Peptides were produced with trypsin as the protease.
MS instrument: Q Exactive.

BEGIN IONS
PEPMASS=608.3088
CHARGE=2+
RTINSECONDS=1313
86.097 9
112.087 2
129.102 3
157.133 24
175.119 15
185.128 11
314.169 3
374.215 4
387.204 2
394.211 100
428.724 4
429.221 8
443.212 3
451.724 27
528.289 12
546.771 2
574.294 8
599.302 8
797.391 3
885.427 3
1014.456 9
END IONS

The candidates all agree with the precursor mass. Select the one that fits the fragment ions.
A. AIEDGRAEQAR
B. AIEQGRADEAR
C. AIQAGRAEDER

Option A. Matches (b and y ions) = 7 for A, 4 for B and 2 for C.

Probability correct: 0.99
Labelled peaks:
86.097  imm(L/I)
112.087  imm(R-NH3)
157.133  a2
175.119  y1
185.128  b2
314.169  b3
374.215  y3
394.211  y7²⁺
443.212  y8-NH3²⁺
451.724  y8²⁺
574.294  y5
599.302  precursor-H2O²⁺
885.427  y8-NH3
1014.456  y9-NH3